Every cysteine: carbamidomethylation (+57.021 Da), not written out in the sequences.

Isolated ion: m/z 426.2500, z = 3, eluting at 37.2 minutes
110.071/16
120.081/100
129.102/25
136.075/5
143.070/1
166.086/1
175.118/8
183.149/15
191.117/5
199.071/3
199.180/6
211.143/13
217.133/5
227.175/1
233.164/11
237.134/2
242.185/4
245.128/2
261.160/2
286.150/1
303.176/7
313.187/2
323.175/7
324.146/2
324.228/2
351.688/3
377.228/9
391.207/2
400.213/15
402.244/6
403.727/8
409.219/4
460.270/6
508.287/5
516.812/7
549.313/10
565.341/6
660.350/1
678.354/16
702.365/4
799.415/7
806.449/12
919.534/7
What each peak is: y1 = 175.12; y2 = 303.18; y3 = 402.24; y4 = 549.31; y5 = 678.35; y6 = 806.45; y6^2 = 403.73; y7 = 919.53; y7^2 = 460.27; y8^2 = 516.81; y9^2 = 565.34; y9^3 = 377.23; b2 = 245.13; y2-17 = 286.15; y5-18 = 660.35; a2 = 217.13; int. PL-28 = 183.15; int. LL-28 = 199.18; int. PL = 211.14; int. LL = 227.18; int. LK = 242.19; int. PLL = 324.23; Imm-F = 120.08
Call: FPLLKEFVQR (high, 90%)
Molecular formula: C62H97N15O14
Bonds covered: 9 of 9

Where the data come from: The analysed material came from Homo sapiens. The sample: material: urine; clinical group: healthy; extract: protein fraction (ultrafiltration retentate, digested); fraction: fraction 7-9; method: LC-MS/MS, Q Exactive. Precursors were fragmented using HCD.